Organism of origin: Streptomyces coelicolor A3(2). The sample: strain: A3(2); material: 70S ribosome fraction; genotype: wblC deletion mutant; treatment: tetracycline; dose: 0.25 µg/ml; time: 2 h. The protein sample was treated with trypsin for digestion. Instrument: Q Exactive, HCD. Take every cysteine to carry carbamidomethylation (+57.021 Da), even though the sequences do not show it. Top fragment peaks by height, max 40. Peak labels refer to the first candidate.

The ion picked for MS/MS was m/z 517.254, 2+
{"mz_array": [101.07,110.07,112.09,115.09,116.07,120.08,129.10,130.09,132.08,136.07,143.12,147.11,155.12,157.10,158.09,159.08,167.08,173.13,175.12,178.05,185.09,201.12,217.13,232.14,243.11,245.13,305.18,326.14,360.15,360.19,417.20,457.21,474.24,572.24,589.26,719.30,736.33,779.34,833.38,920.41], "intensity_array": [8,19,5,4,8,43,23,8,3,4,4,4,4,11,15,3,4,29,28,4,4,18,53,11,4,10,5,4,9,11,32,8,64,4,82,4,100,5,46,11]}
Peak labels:
175.12 y1
232.14 y2
360.19 y3
474.24 y4
589.26 y5
736.33 y6
833.38 y7
417.20 y7++
920.41 y8
201.12 b2
158.09 y1-NH3
457.21 y4-NH3
572.24 y5-NH3
719.30 y6-NH3
360.15 y6-NH3++
173.13 a2
157.10 int SP-CO
167.08 int SP-H2O
185.09 int SP
217.13 int PF-CO
243.11 int NQ
245.13 int PF
101.07 imm Q
112.09 imm R-NH3
120.08 imm F
Suggested sequence: ISPFDNQGR (prob. 99%)
PTMs: none
Chemical formula: C44H68N14O15
Explained intensity: 86%
Bonds covered: 8 of 8
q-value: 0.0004
Protein's organism: Streptomyces coelicolor
Neutral mass: 1032.493 Da
Residues whose order the peaks leave open: none